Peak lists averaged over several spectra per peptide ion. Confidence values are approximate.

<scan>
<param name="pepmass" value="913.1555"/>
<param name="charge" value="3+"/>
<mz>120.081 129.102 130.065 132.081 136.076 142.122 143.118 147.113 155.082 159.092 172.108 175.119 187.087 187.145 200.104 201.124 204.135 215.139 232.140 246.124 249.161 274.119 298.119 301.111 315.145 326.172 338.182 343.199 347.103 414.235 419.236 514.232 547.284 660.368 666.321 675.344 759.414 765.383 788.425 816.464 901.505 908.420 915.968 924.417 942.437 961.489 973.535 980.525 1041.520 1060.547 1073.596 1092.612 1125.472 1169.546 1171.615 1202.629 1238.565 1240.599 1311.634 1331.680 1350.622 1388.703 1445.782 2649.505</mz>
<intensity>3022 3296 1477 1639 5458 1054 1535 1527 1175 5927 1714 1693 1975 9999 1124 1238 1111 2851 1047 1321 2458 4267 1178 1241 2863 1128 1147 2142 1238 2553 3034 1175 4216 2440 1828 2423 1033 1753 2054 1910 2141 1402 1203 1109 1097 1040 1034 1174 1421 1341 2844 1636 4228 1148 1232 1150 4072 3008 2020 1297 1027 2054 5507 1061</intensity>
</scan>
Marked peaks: 129.102 y1-H2O+, 136.076 immonium Y, 147.113 y1+, 187.145 a2+, 204.135 y2+, 215.139 b2+, 326.172 b3-NH3+, 338.182 int SLH, 343.199 b3+, 414.235 b4+, 547.284 y7+, 660.368 y8+, 816.464 y10+, 1092.612 y12+, 1331.680 y15-NH3+, 1445.782 y16+
Hits:
1. TIQALN[Deamidated]N[Deamidated]VSLHVPAGQIYGVIGASGAGK, 90%
Intensity explained: 35%
Bond coverage: 10 of 27
Organism: Escherichia coli
Order not shown by the fragments: T1-I2, L5-V12, P13-Q16, I17-Y18, G19-V20, G22-A26

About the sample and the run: Source species: Escherichia coli. The technique used to fragment the peptides was HCD.